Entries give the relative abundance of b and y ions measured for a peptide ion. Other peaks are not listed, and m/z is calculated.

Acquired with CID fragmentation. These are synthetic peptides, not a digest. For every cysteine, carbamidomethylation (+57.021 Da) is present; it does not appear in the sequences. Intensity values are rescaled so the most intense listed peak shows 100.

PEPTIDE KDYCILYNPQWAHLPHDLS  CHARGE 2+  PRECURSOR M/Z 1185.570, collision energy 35
407.19 : 2% "b3+", 471.22 : 8% "y4+",
567.22 : 3% "b4+", 568.27 : 43% "y5+",
650.83 : 1% "y11++", 680.31 : 10% "b5+",
681.36 : 12% "y6+", 741.35 : 7% "b11++",
776.87 : 3% "b12++", 793.39 : 18% "b6+",
818.42 : 16% "y7+", 845.92 : 2% "y14++",
889.45 : 15% "y8+", 901.94 : 4% "b14++",
902.46 : 2% "y15++", 950.46 : 3% "b15++",
956.45 : 47% "b7+", 982.48 : 4% "y16++",
1018.99 : 17% "b16++", 1064.01 : 33% "y17++",
1070.50 : 41% "b8+", 1075.53 : 19% "y9+",
1076.51 : 74% "b17++", 1121.52 : 20% "y18++",
1133.05 : 82% "b18++", 1167.55 : 34% "b9+",
1203.59 : 3% "y10+", 1295.61 : 9% "b10+",
1300.64 : 100% "y11+", 1414.69 : 46% "y12+",
1481.69 : 14% "b11+", 1552.73 : 15% "b12+",
1577.75 : 31% "y13+", 1689.78 : 22% "b13+",
1690.83 : 27% "y14+", 1802.87 : 81% "b14+",
1803.92 : 40% "y15+", 1899.92 : 2% "b15+",
1963.95 : 1% "y16+"

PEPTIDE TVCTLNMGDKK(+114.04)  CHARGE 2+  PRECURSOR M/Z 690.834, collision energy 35
201.12 : 2% "b2+", 261.16 : 10% "y1+",
346.67 : 2% "y5++", 361.15 : 7% "b3+",
389.25 : 16% "y2+", 403.69 : 1% "y6++",
460.24 : 2% "y7++", 462.20 : 3% "b4+",
504.28 : 6% "y3+", 560.76 : 4% "b10++",
561.30 : 36% "y4+", 575.29 : 8% "b5+",
590.78 : 100% "y9++", 640.31 : 5% "y10++",
806.38 : 45% "y6+", 820.37 : 8% "b7+",
877.39 : 3% "b8+", 919.47 : 16% "y7+",
992.42 : 8% "b9+", 1020.51 : 21% "y8+",
1120.51 : 6% "b10+", 1180.54 : 17% "y9+"

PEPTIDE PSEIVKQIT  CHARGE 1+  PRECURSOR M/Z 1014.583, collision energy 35
314.13 : 1% "b3+", 427.22 : 5% "b4+",
489.30 : 5% "y4+", 526.29 : 15% "b5+",
588.37 : 4% "y5+", 654.38 : 10% "b6+",
701.46 : 3% "y6+", 782.44 : 24% "b7+",
830.50 : 3% "y7+", 895.52 : 100% "b8+"

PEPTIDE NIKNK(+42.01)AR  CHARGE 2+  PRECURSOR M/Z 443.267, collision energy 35
175.12 : 4% "y1+", 228.13 : 12% "b2+",
246.16 : 5% "y2+", 320.69 : 9% "b5++",
329.70 : 68% "y5++", 356.23 : 3% "b3+",
386.25 : 27% "y6++", 416.26 : 17% "y3+",
470.27 : 3% "b4+", 530.30 : 78% "y4+",
640.38 : 3% "b5+", 658.40 : 100% "y5+",
711.41 : 3% "b6+", 771.48 : 1% "y6+"

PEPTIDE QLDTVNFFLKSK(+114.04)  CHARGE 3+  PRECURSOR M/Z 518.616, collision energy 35
242.15 : 25% "b2+", 261.16 : 8% "y1+",
295.19 : 5% "y4++", 348.19 : 10% "y2+",
357.18 : 2% "b3+", 368.72 : 33% "y5++",
442.26 : 31% "y6++", 458.22 : 4% "b4+",
476.28 : 36% "y3+", 499.28 : 100% "y7++",
548.81 : 29% "y8++", 557.29 : 4% "b5+",
589.37 : 84% "y4+", 599.33 : 20% "y9++",
603.83 : 2% "b10++", 647.35 : 6% "b11++",
656.85 : 35% "y10++", 671.34 : 24% "b6+",
713.39 : 3% "y11++", 736.44 : 37% "y5+",
818.40 : 17% "b7+", 883.50 : 4% "y6+",
965.47 : 2% "b8+", 997.55 : 1% "y7+"